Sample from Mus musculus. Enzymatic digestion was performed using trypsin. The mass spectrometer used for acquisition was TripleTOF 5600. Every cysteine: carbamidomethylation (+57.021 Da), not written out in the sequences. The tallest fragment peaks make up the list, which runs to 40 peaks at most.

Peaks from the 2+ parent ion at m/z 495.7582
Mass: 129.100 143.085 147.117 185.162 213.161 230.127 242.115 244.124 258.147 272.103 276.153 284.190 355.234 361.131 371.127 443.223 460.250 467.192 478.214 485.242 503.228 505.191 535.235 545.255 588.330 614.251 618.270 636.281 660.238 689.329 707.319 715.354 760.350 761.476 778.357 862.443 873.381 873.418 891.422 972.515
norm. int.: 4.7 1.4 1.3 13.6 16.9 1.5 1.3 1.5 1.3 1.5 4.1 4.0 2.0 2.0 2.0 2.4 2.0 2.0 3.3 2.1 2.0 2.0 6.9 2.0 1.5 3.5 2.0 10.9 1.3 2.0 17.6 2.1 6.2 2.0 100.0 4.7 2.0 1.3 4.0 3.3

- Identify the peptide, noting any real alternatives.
  VIAATGSDEK
Conf.: confident

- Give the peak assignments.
  - 778.357: y8
- 707.319: y7
- 213.161: b2
- 185.162: a2
- 636.281: y6
- 535.235: y5
- 760.350: y8-18
- 276.153: y2
- 478.214: y4
- 715.354: b8
- 355.234: b4
- 618.270: y6-18
- 258.147: y2-18

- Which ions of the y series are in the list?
  y2, y4, y5, y6, y7 and y8.

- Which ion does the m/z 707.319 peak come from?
  Ion: y7. m/z: 707.319. Corresponds to the last 7 residues (ATGSDEK), charge 1+.

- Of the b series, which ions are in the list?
  b2, b4 and b8.

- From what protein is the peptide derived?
  Quinone oxidoreductase-like protein 2 (Cryzl2, Q3UNZ8), residues 192 to 201.